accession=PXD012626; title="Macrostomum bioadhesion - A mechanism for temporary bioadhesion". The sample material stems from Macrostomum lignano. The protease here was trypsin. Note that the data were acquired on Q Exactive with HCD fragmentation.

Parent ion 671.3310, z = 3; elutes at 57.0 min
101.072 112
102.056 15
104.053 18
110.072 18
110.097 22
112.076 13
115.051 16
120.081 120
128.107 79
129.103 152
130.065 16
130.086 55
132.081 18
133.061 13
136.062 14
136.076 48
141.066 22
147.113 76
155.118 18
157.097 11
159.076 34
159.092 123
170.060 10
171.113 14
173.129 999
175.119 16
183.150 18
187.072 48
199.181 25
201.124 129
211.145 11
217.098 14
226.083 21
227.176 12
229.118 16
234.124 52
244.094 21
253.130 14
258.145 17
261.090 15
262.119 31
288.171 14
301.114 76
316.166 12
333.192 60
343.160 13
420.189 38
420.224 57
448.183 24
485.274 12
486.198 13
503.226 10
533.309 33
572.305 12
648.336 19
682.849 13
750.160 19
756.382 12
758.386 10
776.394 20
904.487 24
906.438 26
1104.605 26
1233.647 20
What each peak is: 147.113 -> y_1; 333.192 -> y_2; 420.224 -> y_3; 533.309 -> y_4; 648.336 -> y_5; 776.394 -> y_6; 904.487 -> y_7; 1104.605 -> y_9; 1233.647 -> y_10; 682.849 -> y_11²⁺; 756.382 -> y_12²⁺; 906.438 -> y_15²⁺; 201.124 -> b_2; 258.145 -> b_3; 129.103 -> y_1-H2O; 130.086 -> y_1-NH3; 316.166 -> y_2-NH3; 758.386 -> y_6-H2O; 173.129 -> a_2; 157.097 -> internal VG; 159.076 -> internal GE-CO; 187.072 -> internal GE; 226.083 -> internal EN-H2O; 229.118 -> internal DL; 234.124 -> internal NF-CO; 244.094 -> internal EN; 261.090 -> internal ME; 262.119 -> internal NF; 301.114 -> internal GEN; 448.183 -> internal GENF; 485.274 -> internal LKQD; 101.072 -> Imm-Q; 102.056 -> Imm-E; 104.053 -> Imm-M; 120.081 -> Imm-F; 159.092 -> Imm-W
Best hit: TVGENFMESLKQDLSWK
Match confidence: 0.99
Precursor mass error: -0.5 ppm; Matched intensity: 82%; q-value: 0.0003; Residues whose order the peaks leave open: T1-V2, E4-N5, S9-L10